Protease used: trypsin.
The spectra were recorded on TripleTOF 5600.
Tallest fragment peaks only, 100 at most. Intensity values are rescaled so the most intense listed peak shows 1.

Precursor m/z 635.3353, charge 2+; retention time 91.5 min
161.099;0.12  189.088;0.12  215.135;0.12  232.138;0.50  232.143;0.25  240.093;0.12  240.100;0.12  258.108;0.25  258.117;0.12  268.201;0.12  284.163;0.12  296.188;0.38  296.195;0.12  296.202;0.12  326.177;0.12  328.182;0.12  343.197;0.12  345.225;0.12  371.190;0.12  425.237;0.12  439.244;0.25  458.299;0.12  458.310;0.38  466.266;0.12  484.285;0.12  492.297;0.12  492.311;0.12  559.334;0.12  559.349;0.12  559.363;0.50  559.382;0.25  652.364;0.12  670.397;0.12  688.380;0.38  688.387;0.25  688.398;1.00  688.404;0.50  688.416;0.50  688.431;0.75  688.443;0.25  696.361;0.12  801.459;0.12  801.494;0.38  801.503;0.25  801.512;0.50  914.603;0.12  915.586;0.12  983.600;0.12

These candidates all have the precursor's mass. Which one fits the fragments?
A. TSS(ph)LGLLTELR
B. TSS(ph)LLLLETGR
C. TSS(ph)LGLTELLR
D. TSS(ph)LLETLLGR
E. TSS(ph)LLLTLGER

The answer is D, TSS(ph)LLETLLGR. Count the b and y ions that match: 2 for A, 4 for B, 2 for C, 7 for D and 3 for E.

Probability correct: 98%
Labelled peaks: 232.14: y2, 345.23: y3, 458.31: y4, 559.36: y5, 688.40: y6, 801.49: y7, 189.09: b2, 670.40: y6-H2O, 983.60: y9-H3PO4, 492.30: y9-H3PO4²⁺, 258.11: b3-H3PO4, 371.19: b4-H3PO4, 484.29: b5-H3PO4